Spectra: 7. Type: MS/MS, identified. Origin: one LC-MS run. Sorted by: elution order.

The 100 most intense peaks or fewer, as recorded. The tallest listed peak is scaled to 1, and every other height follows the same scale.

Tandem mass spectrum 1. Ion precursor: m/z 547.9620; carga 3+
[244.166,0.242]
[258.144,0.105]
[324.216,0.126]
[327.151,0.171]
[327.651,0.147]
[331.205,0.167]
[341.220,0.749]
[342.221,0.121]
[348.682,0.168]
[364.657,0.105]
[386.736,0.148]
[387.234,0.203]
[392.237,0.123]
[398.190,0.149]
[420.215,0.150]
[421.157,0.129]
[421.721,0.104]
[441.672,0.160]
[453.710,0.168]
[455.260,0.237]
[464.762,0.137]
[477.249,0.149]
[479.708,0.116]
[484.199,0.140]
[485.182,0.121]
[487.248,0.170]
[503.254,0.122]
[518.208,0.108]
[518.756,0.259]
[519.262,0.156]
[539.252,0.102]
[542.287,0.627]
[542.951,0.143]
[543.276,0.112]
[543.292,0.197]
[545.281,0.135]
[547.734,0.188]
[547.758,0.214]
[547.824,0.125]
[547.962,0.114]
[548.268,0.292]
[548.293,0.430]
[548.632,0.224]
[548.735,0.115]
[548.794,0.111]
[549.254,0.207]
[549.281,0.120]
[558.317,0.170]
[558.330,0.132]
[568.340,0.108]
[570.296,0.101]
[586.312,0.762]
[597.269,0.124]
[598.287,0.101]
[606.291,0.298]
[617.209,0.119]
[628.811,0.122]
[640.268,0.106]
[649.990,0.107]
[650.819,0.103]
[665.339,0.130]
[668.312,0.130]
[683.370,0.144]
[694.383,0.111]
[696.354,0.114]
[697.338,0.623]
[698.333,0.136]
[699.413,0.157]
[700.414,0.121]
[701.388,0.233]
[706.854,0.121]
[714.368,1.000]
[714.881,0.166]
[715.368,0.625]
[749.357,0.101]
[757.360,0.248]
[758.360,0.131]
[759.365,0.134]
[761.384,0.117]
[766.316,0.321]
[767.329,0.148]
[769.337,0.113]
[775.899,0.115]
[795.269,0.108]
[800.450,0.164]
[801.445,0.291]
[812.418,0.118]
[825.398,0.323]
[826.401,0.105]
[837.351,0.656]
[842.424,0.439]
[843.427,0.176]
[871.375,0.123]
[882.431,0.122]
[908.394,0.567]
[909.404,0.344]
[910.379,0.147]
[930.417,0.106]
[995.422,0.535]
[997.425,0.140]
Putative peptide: TLKKDDVQQMNPPK
Match confidence: almost certain, 99%
Chemical formula: C70H120N20O23S
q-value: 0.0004
Interpreted peaks: y2 244.166; y3 341.220; y4 455.260; y5 586.312; y6 714.368; y7 842.424; y7^2+ 421.721; b6 701.388; b7 800.450; b8^2+ 464.762; y6-17 697.338; y7-17 825.398; b5-18 568.340; b6-18 683.370; prec-17^3+ 542.287; prec^3+ 547.962; y3 iso1 342.221; y6 iso1 715.368; y7-17 iso1 826.401; y7 iso1 843.427

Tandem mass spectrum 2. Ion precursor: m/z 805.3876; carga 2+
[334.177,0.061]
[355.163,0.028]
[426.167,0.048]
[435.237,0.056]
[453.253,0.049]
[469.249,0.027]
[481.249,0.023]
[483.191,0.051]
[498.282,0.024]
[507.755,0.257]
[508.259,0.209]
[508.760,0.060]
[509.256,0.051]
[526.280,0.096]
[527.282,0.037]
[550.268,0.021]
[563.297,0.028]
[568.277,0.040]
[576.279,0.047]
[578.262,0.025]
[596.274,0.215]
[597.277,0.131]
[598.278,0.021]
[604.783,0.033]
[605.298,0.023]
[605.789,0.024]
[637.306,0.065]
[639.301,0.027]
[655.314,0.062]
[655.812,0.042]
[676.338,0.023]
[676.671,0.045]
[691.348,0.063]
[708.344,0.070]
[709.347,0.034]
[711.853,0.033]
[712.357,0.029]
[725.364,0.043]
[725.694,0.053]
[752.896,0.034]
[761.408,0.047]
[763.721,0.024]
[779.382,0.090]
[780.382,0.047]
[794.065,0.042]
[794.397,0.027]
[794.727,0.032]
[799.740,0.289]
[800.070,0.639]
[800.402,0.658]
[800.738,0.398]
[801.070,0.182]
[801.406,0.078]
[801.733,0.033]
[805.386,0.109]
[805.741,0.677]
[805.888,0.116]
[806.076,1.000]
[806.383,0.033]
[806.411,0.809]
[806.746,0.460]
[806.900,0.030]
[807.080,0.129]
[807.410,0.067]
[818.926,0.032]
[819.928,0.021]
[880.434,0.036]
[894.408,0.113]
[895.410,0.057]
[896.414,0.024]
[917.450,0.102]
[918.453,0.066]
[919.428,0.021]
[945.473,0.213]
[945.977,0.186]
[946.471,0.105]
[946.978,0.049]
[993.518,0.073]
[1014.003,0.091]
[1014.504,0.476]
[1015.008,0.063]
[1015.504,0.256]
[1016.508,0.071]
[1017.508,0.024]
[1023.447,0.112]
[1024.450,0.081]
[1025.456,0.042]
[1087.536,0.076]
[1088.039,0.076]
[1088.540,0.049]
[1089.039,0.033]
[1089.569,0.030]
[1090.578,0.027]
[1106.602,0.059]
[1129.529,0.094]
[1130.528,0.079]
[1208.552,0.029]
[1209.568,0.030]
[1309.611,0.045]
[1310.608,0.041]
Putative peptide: LGYFDPPEQQPYR
Match confidence: almost certain, 99%
Chemical formula: C75H104N18O22
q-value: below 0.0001
Interpreted peaks: y3 435.237; y4 563.297; y5 691.348; y7 917.450; y8 1014.504; y8^2+ 507.755; y9 1129.529; b3 334.177; b4 481.249; b5 596.274; b8 919.428; b5-18 578.262; a4 453.253; a5 568.277; prec^2+ 805.386; internal-PEQ 355.163; internal-YFD 426.167; internal-GYFD 483.191; y8^2+ iso1 508.259; y8^2+ iso2 508.760; b5 iso1 597.277; b5 iso2 598.278; prec^2+ iso1 805.888; prec^2+ iso2 806.383; y7 iso1 918.453; y8 iso1 1015.504; y8 iso2 1016.508; y8 iso3 1017.508; y9 iso1 1130.528
Likely also present: QLFHPEQLITGKEDAANNYAR (3+), giving b4 526.280; y5 637.306; y6 708.344; y7 779.382; b7 880.434; y8 894.408; b8 993.518; y9 1023.447; b9 1106.602; y12 1309.611

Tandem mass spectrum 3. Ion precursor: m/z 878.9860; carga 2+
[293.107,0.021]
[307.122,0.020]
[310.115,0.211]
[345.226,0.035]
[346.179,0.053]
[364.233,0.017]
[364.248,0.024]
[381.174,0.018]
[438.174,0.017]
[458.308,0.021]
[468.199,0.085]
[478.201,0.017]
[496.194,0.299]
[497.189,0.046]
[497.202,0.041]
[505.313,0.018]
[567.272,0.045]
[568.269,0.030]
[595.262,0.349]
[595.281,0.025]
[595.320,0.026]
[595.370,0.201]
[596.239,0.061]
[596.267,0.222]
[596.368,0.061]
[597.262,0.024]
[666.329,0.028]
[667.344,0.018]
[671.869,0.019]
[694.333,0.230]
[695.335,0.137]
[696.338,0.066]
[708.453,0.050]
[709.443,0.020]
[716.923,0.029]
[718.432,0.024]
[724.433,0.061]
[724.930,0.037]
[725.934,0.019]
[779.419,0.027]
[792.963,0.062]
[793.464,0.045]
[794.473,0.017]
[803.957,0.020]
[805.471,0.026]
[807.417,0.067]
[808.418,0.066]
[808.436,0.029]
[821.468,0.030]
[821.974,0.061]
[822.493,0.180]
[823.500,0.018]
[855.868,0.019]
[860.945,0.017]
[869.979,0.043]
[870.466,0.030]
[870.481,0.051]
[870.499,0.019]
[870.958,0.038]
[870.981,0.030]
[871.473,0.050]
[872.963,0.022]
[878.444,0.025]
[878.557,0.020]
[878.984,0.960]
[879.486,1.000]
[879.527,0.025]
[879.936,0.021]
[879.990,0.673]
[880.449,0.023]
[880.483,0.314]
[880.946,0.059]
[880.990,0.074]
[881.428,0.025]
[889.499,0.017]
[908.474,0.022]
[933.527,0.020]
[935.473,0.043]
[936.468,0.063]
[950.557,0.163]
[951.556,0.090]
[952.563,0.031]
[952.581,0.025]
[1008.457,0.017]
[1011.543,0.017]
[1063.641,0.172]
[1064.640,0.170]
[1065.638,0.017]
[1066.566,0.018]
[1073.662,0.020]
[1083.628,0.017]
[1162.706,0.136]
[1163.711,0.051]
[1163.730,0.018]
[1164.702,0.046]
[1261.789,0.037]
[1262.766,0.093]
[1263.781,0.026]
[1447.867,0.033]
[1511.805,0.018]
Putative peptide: DGHWVVLQNIHLVAR
Match confidence: almost certain, 99%
Chemical formula: C80H125N25O20
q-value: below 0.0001
Interpreted peaks: y3 345.226; y4 458.308; y5 595.370; y6 708.453; y7 822.493; y8 950.557; y9 1063.641; y10 1162.706; y11 1261.789; y12 1447.867; y12^2+ 724.433; y13^2+ 792.963; y14^2+ 821.468; b3 310.115; b4 496.194; b5 595.262; b6 694.333; b7 807.417; b8 935.473; b13 1511.805; y7-17 805.471; y8-17 933.527; a4 468.199; a5 567.272; a7 779.419; prec-18^2+ 869.979; prec-17^2+ 870.466; prec^2+ 878.984; internal-IHL 364.233; b4 iso1 497.202; y5 iso1 596.368; b6 iso1 695.335; b6 iso2 696.338; y12^2+ iso1 724.930; y13^2+ iso1 793.464; b7 iso1 808.418; y7 iso1 823.500; prec-18^2+ iso1 870.481; prec-18^2+ iso2 870.981; prec^2+ iso1 879.486; prec^2+ iso2 879.990; y8 iso1 951.556; y8 iso2 952.563; y9 iso1 1064.640; y9 iso2 1065.638; y10 iso1 1163.711

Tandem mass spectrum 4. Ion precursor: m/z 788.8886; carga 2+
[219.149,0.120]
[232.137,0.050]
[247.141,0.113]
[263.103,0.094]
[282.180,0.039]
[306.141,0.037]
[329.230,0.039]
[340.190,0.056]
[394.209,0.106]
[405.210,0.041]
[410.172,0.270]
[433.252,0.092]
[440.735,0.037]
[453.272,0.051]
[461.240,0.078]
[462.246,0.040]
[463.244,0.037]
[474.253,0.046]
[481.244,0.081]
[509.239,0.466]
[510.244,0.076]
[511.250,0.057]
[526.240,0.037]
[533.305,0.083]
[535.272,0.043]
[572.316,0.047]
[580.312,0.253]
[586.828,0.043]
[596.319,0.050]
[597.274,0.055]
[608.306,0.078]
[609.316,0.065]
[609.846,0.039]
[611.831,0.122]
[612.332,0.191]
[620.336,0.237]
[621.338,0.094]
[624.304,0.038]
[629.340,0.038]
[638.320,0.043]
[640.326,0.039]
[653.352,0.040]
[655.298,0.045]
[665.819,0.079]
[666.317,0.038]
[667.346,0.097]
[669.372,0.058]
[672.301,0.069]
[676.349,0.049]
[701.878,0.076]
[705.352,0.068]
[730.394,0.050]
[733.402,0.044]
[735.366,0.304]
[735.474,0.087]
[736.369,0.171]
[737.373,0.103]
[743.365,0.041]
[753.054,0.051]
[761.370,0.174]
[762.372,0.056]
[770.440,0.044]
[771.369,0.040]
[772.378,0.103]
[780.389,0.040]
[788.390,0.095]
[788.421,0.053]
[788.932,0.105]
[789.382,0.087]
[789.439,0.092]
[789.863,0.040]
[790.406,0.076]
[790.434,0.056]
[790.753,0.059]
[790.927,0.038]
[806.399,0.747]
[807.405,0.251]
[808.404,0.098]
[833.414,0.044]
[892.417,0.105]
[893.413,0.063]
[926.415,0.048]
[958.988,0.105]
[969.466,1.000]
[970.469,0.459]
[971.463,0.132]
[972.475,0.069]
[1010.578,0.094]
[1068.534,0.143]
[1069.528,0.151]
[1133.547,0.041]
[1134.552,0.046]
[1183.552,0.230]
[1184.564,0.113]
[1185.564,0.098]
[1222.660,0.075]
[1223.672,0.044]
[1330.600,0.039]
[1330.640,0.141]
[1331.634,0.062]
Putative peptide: VFFDVYADSTSLGR
Match confidence: almost certain, 99%
Chemical formula: C72H105N17O23
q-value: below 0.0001
Interpreted peaks: y2 232.137; y5 533.305; y6 620.336; y7 735.366; y8 806.399; y9 969.466; y10 1068.534; y11 1183.552; y12 1330.640; y12^2+ 665.819; b2 247.141; b3 394.209; b4 509.239; b5 608.306; b6 771.369; a2 219.149; a4 481.244; a5 580.312; internal-FD 263.103; internal-FFD 410.172; b4 iso1 510.244; y6 iso1 621.338; y12^2+ iso1 666.317; y7 iso1 736.369; y7 iso2 737.373; y8 iso1 807.405; y8 iso2 808.404; y9 iso1 970.469; y10 iso1 1069.528; y11 iso1 1184.564; y11 iso2 1185.564; y12 iso1 1331.634

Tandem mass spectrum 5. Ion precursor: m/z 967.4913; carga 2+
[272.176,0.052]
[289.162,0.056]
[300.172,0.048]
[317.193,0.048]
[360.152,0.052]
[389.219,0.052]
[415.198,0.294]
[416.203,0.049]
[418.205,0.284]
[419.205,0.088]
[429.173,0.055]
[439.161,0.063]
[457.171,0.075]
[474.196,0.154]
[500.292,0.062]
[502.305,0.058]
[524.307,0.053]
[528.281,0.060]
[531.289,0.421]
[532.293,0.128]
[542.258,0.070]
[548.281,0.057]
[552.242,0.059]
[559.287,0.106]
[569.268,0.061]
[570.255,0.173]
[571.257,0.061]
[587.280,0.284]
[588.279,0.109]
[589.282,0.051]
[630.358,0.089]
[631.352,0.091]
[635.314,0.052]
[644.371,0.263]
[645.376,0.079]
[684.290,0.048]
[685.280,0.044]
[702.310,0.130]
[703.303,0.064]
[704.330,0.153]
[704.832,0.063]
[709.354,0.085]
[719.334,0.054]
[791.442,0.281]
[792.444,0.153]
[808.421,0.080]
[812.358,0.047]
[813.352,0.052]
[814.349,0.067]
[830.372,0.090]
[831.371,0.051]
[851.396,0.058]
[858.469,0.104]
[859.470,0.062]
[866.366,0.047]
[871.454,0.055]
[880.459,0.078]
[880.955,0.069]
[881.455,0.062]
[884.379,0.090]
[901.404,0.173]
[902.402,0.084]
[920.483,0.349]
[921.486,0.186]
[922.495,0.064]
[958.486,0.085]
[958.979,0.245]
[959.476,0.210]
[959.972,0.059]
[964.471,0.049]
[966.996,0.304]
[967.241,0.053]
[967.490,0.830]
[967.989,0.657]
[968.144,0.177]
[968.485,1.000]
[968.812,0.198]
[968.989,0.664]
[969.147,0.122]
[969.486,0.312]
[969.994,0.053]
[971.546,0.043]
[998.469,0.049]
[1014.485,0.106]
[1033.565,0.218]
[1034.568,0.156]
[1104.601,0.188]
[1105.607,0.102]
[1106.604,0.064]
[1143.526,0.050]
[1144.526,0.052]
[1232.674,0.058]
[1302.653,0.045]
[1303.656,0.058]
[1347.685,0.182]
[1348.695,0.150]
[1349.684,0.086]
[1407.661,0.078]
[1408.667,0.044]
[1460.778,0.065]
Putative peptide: SSQGNIEQAVEFILENR
Match confidence: almost certain, 99%
Chemical formula: C82H132N24O30
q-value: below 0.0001
Interpreted peaks: y2 289.162; y3 418.205; y4 531.289; y5 644.371; y6 791.442; y7 920.483; y11 1347.685; y12 1460.778; y15^2+ 880.459; b4 360.152; b5 474.196; b6 587.280; b10 1014.485; b11 1143.526; y15-18^2+ 871.454; b5-17 457.171; b6-18 569.268; b6-17 570.255; a6 559.287; prec-18^2+ 958.486; prec-17^2+ 958.979; prec^2+ 967.490; y3 iso1 419.205; y4 iso1 532.293; b6-17 iso1 571.257; b6 iso1 588.279; b6 iso2 589.282; y5 iso1 645.376; y6 iso1 792.444; y15^2+ iso1 880.955; y15^2+ iso2 881.455; y7 iso1 921.486; y7 iso2 922.495; prec-17^2+ iso1 959.476; prec-17^2+ iso2 959.972; prec^2+ iso1 967.989; prec^2+ iso2 968.485; prec^2+ iso3 968.989; b11 iso1 1144.526; y11 iso1 1348.695
Likely also present: FGLALEC[Carbamidomethyl]GNIDIALEAAR (2+), giving y3 317.193; b4 389.219; b5 502.305; y6 630.358; y8 858.469; y9 971.546; y12 1302.653

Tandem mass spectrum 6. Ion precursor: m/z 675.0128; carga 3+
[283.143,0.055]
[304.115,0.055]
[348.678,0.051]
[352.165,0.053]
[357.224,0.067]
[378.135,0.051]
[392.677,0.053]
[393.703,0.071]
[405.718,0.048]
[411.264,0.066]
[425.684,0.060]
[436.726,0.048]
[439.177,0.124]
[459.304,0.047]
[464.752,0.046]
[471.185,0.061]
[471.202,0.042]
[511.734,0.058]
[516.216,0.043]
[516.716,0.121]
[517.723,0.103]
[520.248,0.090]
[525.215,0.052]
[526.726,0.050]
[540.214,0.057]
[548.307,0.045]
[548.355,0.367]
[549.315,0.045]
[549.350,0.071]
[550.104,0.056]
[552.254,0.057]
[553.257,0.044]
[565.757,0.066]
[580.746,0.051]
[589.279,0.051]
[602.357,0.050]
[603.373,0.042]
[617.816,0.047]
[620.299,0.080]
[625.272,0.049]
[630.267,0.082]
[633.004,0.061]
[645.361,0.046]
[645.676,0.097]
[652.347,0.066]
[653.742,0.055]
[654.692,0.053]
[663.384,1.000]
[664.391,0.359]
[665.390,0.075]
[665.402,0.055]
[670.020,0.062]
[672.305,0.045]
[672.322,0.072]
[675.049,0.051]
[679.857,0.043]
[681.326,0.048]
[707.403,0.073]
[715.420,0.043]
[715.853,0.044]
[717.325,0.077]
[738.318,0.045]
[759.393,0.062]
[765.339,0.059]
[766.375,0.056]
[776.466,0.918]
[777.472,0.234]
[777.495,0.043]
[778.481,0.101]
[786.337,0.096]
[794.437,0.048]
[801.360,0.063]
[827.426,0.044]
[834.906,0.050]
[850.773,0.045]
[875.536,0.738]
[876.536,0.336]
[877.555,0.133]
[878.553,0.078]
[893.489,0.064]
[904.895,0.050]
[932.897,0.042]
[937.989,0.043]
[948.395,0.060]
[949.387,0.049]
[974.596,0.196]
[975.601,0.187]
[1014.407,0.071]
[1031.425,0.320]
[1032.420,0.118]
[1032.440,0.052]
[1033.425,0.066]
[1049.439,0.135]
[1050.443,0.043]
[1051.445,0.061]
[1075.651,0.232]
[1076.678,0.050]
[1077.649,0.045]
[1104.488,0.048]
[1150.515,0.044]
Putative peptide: DDFKPNC[Carbamidomethyl]ATVVLDFLIR
Match confidence: almost certain, 99%
Chemical formula: C91H143N23O27S
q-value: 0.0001
Interpreted peaks: y4 548.355; y5 663.384; y6 776.466; y7 875.536; y8 974.596; y9 1075.651; b3 378.135; b6 717.325; b7^2+ 439.177; b8 948.395; b9 1049.439; b9^2+ 525.215; y5-18 645.361; b9-18 1031.425; b9-18^2+ 516.216; b9-17^2+ 516.716; b10-18^2+ 565.757; b12-17^2+ 672.322; y5 iso1 664.391; y5 iso2 665.390; y6 iso1 777.472; y6 iso2 778.481; y7 iso1 876.536; y8 iso1 975.601; b9-18 iso1 1032.420; b9-18 iso2 1033.425; b9 iso1 1050.443

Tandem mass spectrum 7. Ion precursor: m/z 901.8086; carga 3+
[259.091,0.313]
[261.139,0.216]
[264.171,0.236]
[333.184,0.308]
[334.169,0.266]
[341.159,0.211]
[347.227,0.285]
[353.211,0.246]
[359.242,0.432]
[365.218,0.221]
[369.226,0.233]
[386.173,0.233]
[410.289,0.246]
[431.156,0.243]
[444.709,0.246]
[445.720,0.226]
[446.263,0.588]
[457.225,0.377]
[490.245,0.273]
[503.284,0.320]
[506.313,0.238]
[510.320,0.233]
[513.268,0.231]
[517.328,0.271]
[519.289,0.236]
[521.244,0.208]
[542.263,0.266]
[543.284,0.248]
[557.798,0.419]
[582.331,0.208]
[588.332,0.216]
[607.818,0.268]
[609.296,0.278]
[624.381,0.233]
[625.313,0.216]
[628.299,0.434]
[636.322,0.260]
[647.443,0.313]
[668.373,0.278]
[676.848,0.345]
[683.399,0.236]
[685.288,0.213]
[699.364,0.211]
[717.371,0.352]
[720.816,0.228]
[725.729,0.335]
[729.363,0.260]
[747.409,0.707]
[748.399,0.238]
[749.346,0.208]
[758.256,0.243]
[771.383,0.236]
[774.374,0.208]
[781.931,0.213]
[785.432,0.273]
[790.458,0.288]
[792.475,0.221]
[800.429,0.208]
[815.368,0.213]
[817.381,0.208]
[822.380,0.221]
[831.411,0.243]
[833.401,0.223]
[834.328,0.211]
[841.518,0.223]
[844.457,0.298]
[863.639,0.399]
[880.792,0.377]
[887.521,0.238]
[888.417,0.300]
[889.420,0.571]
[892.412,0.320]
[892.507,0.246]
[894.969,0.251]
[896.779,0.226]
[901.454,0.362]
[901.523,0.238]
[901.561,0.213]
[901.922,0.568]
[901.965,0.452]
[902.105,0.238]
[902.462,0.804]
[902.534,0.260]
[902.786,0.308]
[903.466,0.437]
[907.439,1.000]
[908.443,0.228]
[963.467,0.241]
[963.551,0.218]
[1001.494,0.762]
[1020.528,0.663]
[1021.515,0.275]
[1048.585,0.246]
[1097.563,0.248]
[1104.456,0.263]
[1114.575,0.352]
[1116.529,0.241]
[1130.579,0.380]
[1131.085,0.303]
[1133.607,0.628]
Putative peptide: LSVMEQEAIIVEDLLLC[Carbamidomethyl]MLGIEGK
Match confidence: highly likely, 90%
Chemical formula: C118H203N27O38S3
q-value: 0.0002
Interpreted peaks: y3 333.184; y4 446.263; y5 503.284; y7 747.409; y8 907.439; y9 1020.528; y10 1133.607; b7 817.381; b8 888.417; b9 1001.494; b10 1114.575; y8-18 889.420; b5-18 542.263; b10-17 1097.563; y8 iso1 908.443

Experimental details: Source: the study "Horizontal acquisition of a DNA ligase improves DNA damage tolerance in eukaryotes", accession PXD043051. Source organism: Adineta vaga. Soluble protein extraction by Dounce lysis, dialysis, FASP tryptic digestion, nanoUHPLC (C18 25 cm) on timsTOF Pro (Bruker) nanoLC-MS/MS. Conditions of this sample: material: whole animal soluble protein extract. Proteolysis: trypsin. Instrument of acquisition: timsTOF Pro.